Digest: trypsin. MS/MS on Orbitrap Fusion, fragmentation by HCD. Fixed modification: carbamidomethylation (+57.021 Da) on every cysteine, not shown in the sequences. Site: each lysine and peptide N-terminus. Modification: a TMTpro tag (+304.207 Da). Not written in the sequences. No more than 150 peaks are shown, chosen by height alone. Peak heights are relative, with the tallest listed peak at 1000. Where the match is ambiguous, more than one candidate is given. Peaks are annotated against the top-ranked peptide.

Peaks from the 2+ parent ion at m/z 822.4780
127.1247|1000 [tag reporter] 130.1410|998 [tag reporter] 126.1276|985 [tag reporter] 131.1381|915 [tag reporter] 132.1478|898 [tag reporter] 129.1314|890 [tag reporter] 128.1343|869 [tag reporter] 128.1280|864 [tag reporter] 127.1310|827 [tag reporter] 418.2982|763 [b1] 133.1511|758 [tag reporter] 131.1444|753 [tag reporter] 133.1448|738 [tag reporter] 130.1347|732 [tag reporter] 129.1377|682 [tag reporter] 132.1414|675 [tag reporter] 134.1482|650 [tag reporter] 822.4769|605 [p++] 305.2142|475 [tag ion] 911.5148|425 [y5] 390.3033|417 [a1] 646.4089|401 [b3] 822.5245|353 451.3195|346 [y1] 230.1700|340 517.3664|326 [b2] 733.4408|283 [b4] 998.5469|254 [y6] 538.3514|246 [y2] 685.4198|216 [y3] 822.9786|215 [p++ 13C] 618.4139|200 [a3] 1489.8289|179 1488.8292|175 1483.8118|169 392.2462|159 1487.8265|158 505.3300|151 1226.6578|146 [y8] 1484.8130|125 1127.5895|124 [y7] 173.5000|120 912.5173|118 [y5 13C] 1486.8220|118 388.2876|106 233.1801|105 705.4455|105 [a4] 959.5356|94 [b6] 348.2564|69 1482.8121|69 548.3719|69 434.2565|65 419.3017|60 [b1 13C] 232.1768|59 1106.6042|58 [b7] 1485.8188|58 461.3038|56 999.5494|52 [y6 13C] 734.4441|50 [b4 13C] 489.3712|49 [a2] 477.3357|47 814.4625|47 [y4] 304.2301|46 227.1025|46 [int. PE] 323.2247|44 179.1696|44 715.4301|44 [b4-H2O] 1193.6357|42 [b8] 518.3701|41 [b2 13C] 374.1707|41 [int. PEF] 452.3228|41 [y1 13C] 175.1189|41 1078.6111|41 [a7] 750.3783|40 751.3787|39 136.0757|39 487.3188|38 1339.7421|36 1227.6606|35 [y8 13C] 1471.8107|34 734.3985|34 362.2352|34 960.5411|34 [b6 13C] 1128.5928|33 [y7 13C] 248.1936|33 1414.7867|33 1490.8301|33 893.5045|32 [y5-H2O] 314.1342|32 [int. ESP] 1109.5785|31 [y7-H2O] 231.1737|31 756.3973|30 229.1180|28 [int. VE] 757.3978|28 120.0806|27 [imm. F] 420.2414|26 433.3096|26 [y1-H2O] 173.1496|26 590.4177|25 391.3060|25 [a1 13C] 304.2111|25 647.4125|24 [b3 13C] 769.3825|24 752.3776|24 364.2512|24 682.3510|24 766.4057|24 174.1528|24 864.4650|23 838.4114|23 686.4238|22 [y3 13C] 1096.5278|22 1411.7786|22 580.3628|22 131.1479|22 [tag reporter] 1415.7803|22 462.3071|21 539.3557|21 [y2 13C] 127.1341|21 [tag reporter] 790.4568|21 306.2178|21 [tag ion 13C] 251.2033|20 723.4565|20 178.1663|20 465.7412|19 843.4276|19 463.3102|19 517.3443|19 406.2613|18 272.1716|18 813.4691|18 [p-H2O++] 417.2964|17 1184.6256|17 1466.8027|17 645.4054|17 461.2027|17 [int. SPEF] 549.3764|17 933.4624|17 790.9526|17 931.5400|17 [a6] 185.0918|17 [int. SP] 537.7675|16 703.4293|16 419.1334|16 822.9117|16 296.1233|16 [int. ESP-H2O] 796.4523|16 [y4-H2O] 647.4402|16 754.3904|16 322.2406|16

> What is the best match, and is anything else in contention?
IVESPEFSK - very strong

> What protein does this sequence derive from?
SEC23-interacting protein (Sec23ip, A6IA18), residues 928 to 936.

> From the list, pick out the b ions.
b1, b2, b3, b4, b6, b7 and b8.

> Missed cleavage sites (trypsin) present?
No.